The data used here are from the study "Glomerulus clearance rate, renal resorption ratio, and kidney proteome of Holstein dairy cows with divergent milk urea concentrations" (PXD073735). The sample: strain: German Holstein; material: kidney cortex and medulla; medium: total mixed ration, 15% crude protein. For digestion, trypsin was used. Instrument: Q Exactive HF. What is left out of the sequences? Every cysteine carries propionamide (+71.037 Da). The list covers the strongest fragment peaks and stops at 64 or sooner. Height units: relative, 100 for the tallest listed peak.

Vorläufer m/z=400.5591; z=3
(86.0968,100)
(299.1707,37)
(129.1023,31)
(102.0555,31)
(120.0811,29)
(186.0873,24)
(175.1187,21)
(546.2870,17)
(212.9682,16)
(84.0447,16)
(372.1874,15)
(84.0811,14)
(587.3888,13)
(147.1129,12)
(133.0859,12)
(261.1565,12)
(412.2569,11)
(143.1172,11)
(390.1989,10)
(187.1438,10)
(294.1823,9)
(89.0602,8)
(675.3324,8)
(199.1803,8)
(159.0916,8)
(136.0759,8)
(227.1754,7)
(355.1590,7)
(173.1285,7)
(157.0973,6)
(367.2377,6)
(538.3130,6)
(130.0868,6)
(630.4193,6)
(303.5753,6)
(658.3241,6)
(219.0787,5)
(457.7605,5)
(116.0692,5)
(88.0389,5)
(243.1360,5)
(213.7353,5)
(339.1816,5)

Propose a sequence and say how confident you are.
ANLLLEGVENK
Estimated probability: 99%
Alternative assignments: none close

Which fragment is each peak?
- 86.0968: immonium L/I
- 299.1707: b3
- 129.1023: y1-H2O
- 102.0555: immonium E
- 186.0873: b2
- 546.2870: y5
- 84.0447: immonium E-H2O
- 372.1874: y3-H2O
- 84.0811: immonium K-NH3
- 147.1129: y1
- 261.1565: y2
- 412.2569: b4
- 390.1989: y3
- 675.3324: y6
- 199.1803: int. LL-CO
- 227.1754: int. LL
- 157.0973: int. GV
- 130.0868: y1-NH3
- 243.1360: int. LE

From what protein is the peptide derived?
Long-chain-fatty-acid--CoA ligase (ACSL1, A0AAA9TPD6), residues 277 to 287.